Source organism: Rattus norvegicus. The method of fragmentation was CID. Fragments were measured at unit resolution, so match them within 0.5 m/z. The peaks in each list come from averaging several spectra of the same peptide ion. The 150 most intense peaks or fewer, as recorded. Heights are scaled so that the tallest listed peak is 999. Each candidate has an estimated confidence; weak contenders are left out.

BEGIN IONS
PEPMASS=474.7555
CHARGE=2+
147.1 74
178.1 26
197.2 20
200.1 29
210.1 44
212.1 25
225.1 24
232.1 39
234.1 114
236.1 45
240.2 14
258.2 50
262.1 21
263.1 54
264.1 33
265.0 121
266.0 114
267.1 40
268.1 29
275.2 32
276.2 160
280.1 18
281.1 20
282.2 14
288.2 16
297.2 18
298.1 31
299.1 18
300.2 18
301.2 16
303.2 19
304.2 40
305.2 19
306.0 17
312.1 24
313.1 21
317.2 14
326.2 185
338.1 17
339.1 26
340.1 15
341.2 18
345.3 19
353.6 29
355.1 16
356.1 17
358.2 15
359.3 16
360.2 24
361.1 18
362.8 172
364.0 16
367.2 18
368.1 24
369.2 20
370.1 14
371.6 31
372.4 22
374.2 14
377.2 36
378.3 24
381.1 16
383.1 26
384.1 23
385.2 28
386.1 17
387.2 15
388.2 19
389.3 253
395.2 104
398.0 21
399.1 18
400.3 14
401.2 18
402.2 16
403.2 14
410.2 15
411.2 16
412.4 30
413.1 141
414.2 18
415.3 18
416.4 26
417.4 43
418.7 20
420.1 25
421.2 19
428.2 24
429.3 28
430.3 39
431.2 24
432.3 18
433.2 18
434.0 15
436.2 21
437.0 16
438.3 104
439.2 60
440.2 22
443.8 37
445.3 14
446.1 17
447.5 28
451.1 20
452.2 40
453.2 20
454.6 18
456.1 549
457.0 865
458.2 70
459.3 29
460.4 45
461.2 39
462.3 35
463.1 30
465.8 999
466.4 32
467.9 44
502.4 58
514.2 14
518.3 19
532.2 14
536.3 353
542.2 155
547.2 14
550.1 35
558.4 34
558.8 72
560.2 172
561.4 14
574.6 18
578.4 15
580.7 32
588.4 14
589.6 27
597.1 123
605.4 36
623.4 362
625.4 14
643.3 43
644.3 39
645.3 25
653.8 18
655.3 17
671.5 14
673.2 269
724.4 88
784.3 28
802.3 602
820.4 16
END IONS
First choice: Q(-17.03)LTSFIEK - very high, 99%
Modified residues: cyclisation to pyroglutamate on Q1; Chemical formula: C44H69N9O14; Protein: Vitamin D-binding protein (Gc, P04276); Protein's organism: Rattus norvegicus
Assignments: 465.8 (precursor-H2O++), 802.3 (b7+), 623.4 (y5+), 536.3 (y4+), 673.2 (b6+), 389.3 (y3+), 326.2 (b3+), 560.2 (b5+), 362.8 (y6++), 276.2 (y2+), 542.2 (b5-H2O+), 413.1 (b4+), 395.2 (b4-H2O+), 724.4 (y6+), 147.1 (y1+), 298.1 (a3+), 225.1 (b2+), 414.2 (b4+ M+1)